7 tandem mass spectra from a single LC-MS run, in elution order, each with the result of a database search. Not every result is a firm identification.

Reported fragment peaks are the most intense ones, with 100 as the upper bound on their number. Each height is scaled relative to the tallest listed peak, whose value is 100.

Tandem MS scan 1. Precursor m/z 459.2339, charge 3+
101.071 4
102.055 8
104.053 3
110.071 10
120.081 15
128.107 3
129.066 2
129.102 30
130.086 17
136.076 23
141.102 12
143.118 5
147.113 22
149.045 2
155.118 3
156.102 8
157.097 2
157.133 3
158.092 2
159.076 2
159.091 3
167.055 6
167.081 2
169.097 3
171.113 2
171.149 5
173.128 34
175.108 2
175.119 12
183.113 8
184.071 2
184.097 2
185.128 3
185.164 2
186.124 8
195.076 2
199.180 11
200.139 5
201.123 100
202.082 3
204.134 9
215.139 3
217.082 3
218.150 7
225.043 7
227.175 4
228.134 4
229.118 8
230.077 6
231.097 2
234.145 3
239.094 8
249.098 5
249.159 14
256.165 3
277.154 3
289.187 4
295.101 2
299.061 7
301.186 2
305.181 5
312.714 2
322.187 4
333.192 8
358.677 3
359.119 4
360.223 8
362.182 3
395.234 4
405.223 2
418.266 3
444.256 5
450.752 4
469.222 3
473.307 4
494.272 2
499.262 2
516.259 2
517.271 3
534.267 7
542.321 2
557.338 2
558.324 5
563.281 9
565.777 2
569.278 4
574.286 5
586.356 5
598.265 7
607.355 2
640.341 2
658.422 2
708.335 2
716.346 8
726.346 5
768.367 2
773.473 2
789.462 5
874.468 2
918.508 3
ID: DINDEMK[Carbamidomethyl]IAAAK
Conf.: 75%
Fragment assignments: y_1 +K (147.11) | y_2 +A (218.15) | y_3 +A (289.19) | y_4 +A (360.22) | y_5 +I (473.31) | y_6 +K[Carbamidomethyl] (658.42) | y_7 +M (789.46) | y_7^2 (395.23) | y_8 +E (918.51) | y_9^2 +D (517.27) | y_10^2 +N (574.29) | b_2 +DI (229.12) | y_1-18 (129.10) | y_1-17 (130.09) | y_2-18 (200.14) | y_8-18^2 (450.75) | y_10-17^2 (565.78) | a_2 (201.12) | int IAA (256.17) | int NDE (359.12) | E immonium (102.06) | M immonium (104.05)

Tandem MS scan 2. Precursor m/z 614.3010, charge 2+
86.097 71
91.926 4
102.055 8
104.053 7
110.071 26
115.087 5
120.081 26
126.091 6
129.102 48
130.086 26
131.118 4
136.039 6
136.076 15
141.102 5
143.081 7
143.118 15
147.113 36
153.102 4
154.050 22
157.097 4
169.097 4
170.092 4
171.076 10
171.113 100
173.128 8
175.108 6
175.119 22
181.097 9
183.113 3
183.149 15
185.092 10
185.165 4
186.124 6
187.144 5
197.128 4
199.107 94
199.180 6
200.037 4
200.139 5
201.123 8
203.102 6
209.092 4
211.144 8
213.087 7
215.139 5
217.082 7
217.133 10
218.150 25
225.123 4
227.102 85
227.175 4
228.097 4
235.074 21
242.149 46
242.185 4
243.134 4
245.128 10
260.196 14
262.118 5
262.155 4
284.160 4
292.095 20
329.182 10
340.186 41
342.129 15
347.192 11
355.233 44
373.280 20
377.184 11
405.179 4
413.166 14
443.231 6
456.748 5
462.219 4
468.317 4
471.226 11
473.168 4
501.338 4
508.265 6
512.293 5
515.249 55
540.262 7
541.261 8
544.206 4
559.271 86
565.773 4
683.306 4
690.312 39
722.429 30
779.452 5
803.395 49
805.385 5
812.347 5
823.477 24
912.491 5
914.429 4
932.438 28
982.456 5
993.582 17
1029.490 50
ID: PTPEIMPDEAK
Conf.: 99%
Explained intensity: 61%
Bonds covered: 10 of 10
Protein: Malic protein NAD-binding protein (Cthe_0344, A3DCA3)
Residues: 286-296
Cleavage: one end was not made by the enzyme
Fragment assignments: y_1 +K (147.11) | y_2 +A (218.15) | y_3 +E (347.19) | y_4 +D (462.22) | y_5 +P (559.27) | y_6 +M (690.31) | y_7 +I (803.40) | y_8 +E (932.44) | y_9 +P (1029.49) | y_9^2 (515.25) | y_10^2 +T (565.77) | b_2 +PT (199.11) | y_1-18 (129.10) | y_1-17 (130.09) | y_2-18 (200.14) | y_2-17 (201.12) | y_3-18 (329.18) | y_5-18 (541.26) | y_8-18 (914.43) | b_2-18 (181.10) | a_2 (171.11) | int PD-28 (185.09) | int PE-18 (209.09) | int PD (213.09) | int EI-28 (215.14) | int EI-18 (225.12) | int PE (227.10) | int EI (243.13) | int PEI (340.19) | int PDE (342.13) | int PDEA (413.17) | int PEIM (471.23) | int MPDE (473.17) | int PEIMPD (683.31) | L/I immonium (86.10) | E immonium (102.06) | M immonium (104.05)

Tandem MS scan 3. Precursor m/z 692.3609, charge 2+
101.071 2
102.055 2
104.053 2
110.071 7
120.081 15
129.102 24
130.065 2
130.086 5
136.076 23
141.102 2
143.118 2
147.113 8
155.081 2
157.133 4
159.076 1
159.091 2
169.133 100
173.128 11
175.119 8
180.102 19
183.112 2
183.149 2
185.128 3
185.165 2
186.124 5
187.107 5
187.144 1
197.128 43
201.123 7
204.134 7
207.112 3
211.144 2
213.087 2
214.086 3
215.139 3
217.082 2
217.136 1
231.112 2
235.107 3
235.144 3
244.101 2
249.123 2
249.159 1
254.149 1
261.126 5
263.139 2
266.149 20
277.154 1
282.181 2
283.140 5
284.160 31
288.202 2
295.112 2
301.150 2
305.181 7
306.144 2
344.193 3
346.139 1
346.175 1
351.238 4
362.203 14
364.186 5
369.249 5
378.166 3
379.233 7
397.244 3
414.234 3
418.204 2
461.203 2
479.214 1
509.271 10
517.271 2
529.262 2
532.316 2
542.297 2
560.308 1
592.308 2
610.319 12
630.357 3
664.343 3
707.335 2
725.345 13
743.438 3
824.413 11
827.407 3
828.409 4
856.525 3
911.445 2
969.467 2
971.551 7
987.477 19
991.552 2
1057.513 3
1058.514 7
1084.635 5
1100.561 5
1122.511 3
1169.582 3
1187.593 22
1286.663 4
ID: PVSIYVDTFGTGK
Conf.: 99%
Explained intensity: 75%
Bonds covered: 12 of 12
Protein: S-adenosylmethionine synthase (metK, B5Y952)
Residues: 317-329
Fragment assignments: y_1 +K (147.11) | y_2 +G (204.13) | y_3 +T (305.18) | y_4 +G (362.20) | y_5 +F (509.27) | y_6 +T (610.32) | y_7 +D (725.35) | y_8 +V (824.41) | y_9 +Y (987.48) | y_10 +I (1100.56) | y_11 +S (1187.59) | y_12 +V (1286.66) | b_2 +PV (197.13) | b_3 +S (284.16) | b_4 +I (397.24) | b_5 +Y (560.31) | y_1-18 (129.10) | y_1-17 (130.09) | y_2-18 (186.12) | y_2-17 (187.11) | y_4-18 (344.19) | y_6-18 (592.31) | y_7-18 (707.34) | y_9-18 (969.47) | y_11-18 (1169.58) | b_3-18 (266.15) | b_4-18 (379.23) | b_5-18 (542.30) | a_2 (169.13) | a_4 (369.25) | a_5 (532.32) | int GT (159.08) | int SI-28 (173.13) | int SI-18 (183.11) | int SI (201.12) | int DT (217.08) | int TF-18 (231.11) | int YV-28 (235.14) | int TF (249.12) | int IY-28 (249.16) | int YV (263.14) | int IY (277.15) | int TFG (306.14) | int SIY-18 (346.18) | int SIY (364.19) | int YVD (378.17) | int YVDT (479.21) | F immonium (120.08) | Y immonium (136.08)

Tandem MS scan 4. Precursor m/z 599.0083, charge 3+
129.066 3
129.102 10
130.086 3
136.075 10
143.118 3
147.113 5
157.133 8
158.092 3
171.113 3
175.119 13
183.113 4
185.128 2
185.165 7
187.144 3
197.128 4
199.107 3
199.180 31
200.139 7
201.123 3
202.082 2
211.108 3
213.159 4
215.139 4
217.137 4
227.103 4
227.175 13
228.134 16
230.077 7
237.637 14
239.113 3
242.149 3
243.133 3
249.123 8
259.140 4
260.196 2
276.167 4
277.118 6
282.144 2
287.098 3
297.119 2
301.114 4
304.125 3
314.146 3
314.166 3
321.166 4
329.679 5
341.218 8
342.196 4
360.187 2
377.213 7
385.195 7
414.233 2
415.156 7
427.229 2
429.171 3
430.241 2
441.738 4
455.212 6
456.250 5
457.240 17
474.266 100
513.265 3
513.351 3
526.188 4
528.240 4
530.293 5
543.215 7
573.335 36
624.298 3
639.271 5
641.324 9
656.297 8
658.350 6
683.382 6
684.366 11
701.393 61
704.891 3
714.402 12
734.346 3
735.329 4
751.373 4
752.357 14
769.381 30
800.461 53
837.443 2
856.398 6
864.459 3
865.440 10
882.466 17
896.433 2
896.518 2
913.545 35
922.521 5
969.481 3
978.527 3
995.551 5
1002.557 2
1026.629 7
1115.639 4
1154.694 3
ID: LINN[Deamidated]GQQILVQVPTTR
Conf.: 90%
Explained intensity: 73%
Bonds covered: 13 of 15
Protein: Methyl-coenzyme M reductase II subunit beta (mrtB, P21111)
Residues: 105-120
Fragment assignments: y_1 +R (175.12) | y_2 +T (276.17) | y_3 +T (377.21) | y_4 +P (474.27) | y_4^2 (237.64) | y_5 +V (573.34) | y_6 +Q (701.39) | y_7 +V (800.46) | y_8 +L (913.55) | y_9 +I (1026.63) | y_10 +Q (1154.69) | b_2 +LI (227.18) | b_3 +N (341.22) | b_5 +N[Deamidated]G (513.27) | b_6 +Q (641.32) | b_7 +Q (769.38) | b_8 +I (882.47) | b_9 +L (995.55) | y_1-17 (158.09) | y_2-17 (259.14) | y_3-17 (360.19) | y_4-17 (457.24) | y_6-18 (683.38) | y_6-17 (684.37) | y_6-18^2 (342.20) | y_8-17 (896.52) | b_6-17 (624.30) | b_7-18 (751.37) | b_7-17 (752.36) | b_8-18 (864.46) | b_8-17 (865.44) | b_9-17 (978.53) | a_2 (199.18) | int PT-28 (171.11) | int LV-28 (185.17) | int VP (197.13) | int PT (199.11) | int IN-28 (200.14) | int NN[Deamidated]-28 (202.08) | int LV (213.16) | int IN (228.13) | int NN[Deamidated] (230.08) | int QI (242.15) | int NN[Deamidated]G (287.10) | int N[Deamidated]GQ (301.11) | int GQQ (314.15) | int NN[Deamidated]GQ (415.16) | int GQQI (427.23) | int N[Deamidated]GQQ (429.17)

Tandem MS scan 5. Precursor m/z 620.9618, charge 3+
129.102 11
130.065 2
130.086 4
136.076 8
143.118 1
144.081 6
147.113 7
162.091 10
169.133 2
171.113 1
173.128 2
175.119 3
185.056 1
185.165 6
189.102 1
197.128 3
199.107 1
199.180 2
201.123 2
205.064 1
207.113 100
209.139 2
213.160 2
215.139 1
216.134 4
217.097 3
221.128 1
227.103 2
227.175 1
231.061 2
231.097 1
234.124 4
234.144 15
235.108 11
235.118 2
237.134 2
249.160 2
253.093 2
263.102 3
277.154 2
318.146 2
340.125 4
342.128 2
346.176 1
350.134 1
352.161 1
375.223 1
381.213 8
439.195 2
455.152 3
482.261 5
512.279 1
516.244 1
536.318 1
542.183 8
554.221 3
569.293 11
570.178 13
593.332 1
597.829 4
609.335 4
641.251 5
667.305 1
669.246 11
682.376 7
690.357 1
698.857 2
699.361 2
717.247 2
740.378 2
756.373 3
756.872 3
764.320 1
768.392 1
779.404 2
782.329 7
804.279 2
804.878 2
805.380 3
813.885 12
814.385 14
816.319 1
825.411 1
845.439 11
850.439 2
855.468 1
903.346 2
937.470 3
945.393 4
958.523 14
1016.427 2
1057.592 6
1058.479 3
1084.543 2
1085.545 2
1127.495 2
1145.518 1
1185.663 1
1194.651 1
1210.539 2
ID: SFDN[Deamidated]SDHVIYLSTFSK
Conf.: 98%
Explained intensity: 68%
Bonds covered: 13 of 15
Protein: Aminotransferase, class I (COPRO5265_0556, B5Y814)
Residues: 229-244
Fragment assignments: y_1 +K (147.11) | y_2 +S (234.14) | y_3 +F (381.21) | y_4 +T (482.26) | y_5 +S (569.29) | y_6 +L (682.38) | y_7 +Y (845.44) | y_8 +I (958.52) | y_9 +V (1057.59) | y_10 +H (1194.65) | y_10^2 (597.83) | y_12^2 +SD (698.86) | y_13^2 +N[Deamidated] (756.37) | y_14^2 +D (813.89) | b_2 +SF (235.11) | b_3 +D (350.13) | b_7 (804.28) | b_8 +V (903.35) | b_9 +I (1016.43) | y_1-18 (129.10) | y_1-17 (130.09) | y_2-18 (216.13) | y_14-18^2 (804.88) | b_2-18 (217.10) | a_2 (207.11) | int LS-28 (173.13) | int VI-28 (185.17) | int LS (201.12) | int HV-28 (209.14) | int VI (213.16) | int DN[Deamidated] (231.06) | int HV (237.13) | int IY-28 (249.16) | int DH (253.09) | int FD (263.10) | int IY (277.15) | int SDH (340.13) | int DHV (352.16) | int SDHV (439.20) | int N[Deamidated]SDH (455.15) | Y immonium (136.08) | y_12^2 M+1 (699.36) | y_13^2 M+1 (756.87) | y_14-18^2 M+1 (805.38) | y_14^2 M+1 (814.39)

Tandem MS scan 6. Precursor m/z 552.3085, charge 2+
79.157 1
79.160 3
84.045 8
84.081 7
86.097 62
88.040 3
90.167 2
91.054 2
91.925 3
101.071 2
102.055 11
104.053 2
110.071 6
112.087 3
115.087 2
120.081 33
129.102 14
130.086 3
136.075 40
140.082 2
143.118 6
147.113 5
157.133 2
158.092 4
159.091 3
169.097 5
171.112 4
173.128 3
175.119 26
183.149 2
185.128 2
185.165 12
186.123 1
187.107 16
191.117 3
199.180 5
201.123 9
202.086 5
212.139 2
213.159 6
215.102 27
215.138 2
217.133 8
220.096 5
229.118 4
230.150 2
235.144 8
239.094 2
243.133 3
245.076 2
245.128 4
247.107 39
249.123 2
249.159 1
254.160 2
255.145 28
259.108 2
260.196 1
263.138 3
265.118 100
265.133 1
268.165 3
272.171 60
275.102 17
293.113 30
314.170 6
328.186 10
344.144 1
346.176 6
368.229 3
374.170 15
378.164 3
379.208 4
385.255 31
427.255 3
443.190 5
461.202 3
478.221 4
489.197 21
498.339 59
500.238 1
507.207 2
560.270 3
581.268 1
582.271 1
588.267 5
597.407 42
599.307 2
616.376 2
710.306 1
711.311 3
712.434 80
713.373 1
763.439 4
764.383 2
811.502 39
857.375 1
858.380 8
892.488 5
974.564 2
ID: no confident match

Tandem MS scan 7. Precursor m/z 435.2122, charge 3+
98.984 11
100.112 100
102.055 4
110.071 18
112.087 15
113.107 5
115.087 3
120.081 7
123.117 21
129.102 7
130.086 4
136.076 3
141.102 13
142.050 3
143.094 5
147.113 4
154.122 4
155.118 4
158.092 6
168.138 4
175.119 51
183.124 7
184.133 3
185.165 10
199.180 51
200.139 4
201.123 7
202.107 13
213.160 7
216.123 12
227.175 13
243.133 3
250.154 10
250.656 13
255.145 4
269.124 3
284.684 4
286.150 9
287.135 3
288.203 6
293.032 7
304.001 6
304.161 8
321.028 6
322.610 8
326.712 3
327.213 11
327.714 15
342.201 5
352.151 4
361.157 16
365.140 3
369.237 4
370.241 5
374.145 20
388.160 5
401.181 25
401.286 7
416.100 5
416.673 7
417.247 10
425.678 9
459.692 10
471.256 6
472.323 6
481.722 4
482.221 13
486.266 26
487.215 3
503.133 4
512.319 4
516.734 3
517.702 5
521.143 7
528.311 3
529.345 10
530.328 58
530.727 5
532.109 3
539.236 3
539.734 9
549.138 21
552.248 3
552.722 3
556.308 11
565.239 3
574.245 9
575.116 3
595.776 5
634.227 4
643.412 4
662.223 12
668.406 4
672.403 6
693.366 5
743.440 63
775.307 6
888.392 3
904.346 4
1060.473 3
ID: ILDIEHLLER plus an iron(III) ion in place of three protons (+52.911 Da), site not determined
Conf.: 90%
Protein: ABC transporter related protein (Cthe_1862, A3DGK4)
Residues: 121-130
Fragment assignments: y_1 +R (175.12) | y_2 +E (304.16) | y_3 +L (417.25) | y_4 +L (530.33) | y_7^2 +IE[Cation:Fe]H (481.72) | y_8^2 +D (539.24) | y_9^2 +L (595.78) | b_2 +IL (227.18) | b_3 +D (342.20) | y_1-17 (158.09) | y_2-18 (286.15) | y_2-17 (287.14) | y_4-18 (512.32) | a_2 (199.18) | E immonium (102.06) | H immonium (110.07) | R-17 immonium (112.09)

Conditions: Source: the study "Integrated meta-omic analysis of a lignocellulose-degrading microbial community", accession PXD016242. Recorded for this sample: organism: SEM1b microbial consortium (Ruminiclostridium thermocellum, Coprothermobacter proteolyticus, Methanothermobacter thermautotrophicus and others); material: cells from culture; medium: spruce cellulose medium; time: 13 h. Cleaved with trypsin. Spectra from Q Exactive, fragmentation method HCD.